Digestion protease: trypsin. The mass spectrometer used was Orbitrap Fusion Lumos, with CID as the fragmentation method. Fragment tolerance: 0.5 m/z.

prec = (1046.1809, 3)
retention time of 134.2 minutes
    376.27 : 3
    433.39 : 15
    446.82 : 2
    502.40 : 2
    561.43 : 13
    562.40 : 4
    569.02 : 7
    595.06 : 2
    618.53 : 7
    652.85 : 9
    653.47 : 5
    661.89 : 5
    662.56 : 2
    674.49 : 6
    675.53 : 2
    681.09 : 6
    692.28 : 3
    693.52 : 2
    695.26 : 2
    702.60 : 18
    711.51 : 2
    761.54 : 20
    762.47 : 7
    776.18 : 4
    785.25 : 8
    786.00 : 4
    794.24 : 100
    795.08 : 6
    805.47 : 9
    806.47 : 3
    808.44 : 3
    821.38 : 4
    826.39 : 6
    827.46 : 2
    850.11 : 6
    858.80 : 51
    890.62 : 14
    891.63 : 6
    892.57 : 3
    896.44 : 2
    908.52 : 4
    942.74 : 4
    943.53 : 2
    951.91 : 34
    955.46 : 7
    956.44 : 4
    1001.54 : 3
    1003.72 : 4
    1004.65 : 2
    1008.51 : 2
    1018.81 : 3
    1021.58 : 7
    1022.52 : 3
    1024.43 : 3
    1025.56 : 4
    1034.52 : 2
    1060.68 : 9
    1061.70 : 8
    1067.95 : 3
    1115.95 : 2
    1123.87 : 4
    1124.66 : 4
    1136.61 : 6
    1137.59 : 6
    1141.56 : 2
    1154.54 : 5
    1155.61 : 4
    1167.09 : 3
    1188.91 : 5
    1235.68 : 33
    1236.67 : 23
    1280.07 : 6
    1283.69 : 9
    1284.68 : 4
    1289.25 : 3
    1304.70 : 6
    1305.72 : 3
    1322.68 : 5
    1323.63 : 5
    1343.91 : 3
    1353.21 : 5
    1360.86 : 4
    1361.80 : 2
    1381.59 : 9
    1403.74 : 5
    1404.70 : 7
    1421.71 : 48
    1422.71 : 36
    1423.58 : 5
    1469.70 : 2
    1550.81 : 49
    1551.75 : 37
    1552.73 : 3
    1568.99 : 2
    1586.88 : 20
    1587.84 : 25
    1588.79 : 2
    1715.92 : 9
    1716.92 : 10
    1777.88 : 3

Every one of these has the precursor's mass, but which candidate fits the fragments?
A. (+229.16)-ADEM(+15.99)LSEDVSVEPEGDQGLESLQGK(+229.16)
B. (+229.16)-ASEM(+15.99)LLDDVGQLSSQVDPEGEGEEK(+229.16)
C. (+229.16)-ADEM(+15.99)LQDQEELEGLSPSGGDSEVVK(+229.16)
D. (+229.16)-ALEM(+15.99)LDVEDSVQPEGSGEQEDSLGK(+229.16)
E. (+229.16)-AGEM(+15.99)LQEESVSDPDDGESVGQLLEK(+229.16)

The answer is A.

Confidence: 0.99
Peak assignments:
- 376.27: y1
- 433.39: y2
- 561.43: y3
- 562.40: y3 M+1
- 652.85: y10 2+ or b10-H2O 2+
- 674.49: y4
- 675.53: y4 M+1
- 692.28: b4
- 761.54: y5
- 762.47: y5 M+1
- 785.25: y13-H2O 2+
- 794.24: y13 2+
- 805.47: b5
- 806.47: b5 M+1
- 858.80: y14 2+
- 890.62: y6
- 891.63: y6 M+1
- 951.91: y16 2+
- 1003.72: y7
- 1004.65: y7 M+1
- 1021.58: b7
- 1022.52: b7 M+1
- 1060.68: y8
- 1136.61: b8
- 1235.68: b9
- 1236.67: b9 M+1
- 1304.70: b10-H2O
- 1305.72: b10-H2O M+1
- 1322.68: b10
- 1323.63: b10 M+1
- 1360.86: y11
- 1361.80: y11 M+1
- 1381.59: b24 2+
- 1403.74: b11-H2O
- 1421.71: b11
- 1422.71: b11 M+1
- 1550.81: b12
- 1551.75: b12 M+1
- 1586.88: y13
- 1587.84: y13 M+1
- 1715.92: y14
- 1716.92: y14 M+1